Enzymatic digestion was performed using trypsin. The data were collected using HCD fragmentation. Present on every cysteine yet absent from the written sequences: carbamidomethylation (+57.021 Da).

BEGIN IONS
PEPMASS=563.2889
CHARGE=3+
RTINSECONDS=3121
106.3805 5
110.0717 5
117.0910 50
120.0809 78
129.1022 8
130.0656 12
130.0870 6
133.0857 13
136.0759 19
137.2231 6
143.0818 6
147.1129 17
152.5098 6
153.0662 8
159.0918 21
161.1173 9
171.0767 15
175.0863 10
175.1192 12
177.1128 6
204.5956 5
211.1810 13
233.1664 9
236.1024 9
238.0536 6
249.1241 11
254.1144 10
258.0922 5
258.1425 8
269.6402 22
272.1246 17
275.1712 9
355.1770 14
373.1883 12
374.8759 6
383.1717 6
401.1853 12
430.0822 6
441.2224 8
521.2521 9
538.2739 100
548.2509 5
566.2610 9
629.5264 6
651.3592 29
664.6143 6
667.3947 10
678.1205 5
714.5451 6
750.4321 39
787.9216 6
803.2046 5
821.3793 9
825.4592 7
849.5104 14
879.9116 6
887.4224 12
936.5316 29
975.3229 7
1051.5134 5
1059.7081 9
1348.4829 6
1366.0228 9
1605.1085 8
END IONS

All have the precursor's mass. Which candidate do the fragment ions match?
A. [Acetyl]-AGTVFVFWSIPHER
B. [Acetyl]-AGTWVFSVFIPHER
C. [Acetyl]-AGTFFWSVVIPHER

Answer: C
The number of matched b and y ions is 8 for A, 8 for B and 11 for C.

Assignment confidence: 99%
Identified fragments: 110.0717: imm(H), 120.0809: imm(F), 143.0818: a2, 153.0662: b2-H2O, 159.0918: imm(W), 171.0767: b2, 175.1192: y1, 249.1241: int TF, 254.1144: b3-H2O, 269.6402: y4(2+), 272.1246: b3, 355.1770: int WSV-H2O, 373.1883: int WSV, 401.1853: b4-H2O, 441.2224: y3, 521.2521: y4-NH3, 538.2739: y4, 548.2509: b5-H2O, 566.2610: b5, 651.3592: y5, 750.4321: y6, 787.9216: y13(2+), 936.5316: y8